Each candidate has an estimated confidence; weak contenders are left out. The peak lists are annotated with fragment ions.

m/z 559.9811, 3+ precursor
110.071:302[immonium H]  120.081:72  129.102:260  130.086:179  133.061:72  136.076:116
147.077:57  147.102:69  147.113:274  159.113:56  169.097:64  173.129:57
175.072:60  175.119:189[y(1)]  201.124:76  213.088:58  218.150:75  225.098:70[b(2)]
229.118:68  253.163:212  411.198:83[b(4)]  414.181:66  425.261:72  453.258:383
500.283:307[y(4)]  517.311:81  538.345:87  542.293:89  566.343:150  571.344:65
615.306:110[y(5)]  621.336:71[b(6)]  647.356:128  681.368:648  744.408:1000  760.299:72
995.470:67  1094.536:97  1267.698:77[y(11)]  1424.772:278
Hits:
* HSSVPLLNSKDPIDR (prob. 90%)
Calculated mass: 1676.8846 Da
Mass error: +22.0 ppm
Share of listed intensity explained: 19%
Bonds covered: 6 of 14
From protein: Acetyl-CoA carboxylase 1 (ACACA, Q13085)
Position in protein: 1907-1921
Taxon: Homo sapiens
Termini: one end was not made by the enzyme
Residues whose order the peaks leave open: H1-S2, S3-V4, P5-L6, L7-K10, P12-D14

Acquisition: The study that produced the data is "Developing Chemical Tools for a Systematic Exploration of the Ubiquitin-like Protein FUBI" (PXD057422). Origin (species): Homo sapiens. The sample: strain: HEK293T; material: cell lysate pulldown; extract: neutravidin affinity pulldown. Digestion: trypsin. Mass spectrometer used: Orbitrap Exploris 480. The software merged each recognised isotope cluster into one peak at charge 1.